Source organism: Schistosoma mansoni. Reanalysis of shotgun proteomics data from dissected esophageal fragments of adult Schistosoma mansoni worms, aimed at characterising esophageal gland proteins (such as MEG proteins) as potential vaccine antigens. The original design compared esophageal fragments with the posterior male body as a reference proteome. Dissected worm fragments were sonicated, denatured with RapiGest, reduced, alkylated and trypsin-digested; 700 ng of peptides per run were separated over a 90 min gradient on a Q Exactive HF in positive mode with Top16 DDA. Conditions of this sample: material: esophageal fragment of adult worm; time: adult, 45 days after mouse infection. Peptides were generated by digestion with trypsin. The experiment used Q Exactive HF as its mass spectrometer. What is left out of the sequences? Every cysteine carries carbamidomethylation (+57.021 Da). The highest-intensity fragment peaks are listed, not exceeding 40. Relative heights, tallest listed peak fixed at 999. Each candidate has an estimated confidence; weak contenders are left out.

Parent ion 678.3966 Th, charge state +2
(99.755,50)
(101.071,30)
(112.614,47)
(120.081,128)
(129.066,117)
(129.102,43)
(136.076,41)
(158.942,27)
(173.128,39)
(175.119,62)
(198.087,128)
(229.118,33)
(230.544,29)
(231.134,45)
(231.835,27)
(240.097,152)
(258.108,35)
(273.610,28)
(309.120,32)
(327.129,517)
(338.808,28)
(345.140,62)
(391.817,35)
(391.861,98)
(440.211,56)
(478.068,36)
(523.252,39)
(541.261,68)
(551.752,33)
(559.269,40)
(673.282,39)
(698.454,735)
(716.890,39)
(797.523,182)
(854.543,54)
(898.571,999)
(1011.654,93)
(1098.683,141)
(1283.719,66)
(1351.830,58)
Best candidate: [+42.0106]-SQSITVPVTLIR (almost certain, 99%)
Elemental formula: C60H106N16O19
Monoisotopic mass: 1354.7820 Da
Precursor mass error: -2.5 ppm
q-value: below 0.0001
Neutral mass: 1354.779 Da
Ion assignments: 175.119 -> y1, 698.454 -> y6, 797.523 -> y7, 898.571 -> y8, 1011.654 -> y9, 1098.683 -> y10, 258.108 -> b2, 345.140 -> b3, 559.269 -> b5, 240.097 -> b2-H2O, 327.129 -> b3-H2O, 440.211 -> b4-H2O, 541.261 -> b5-H2O, 101.071 -> imm. Q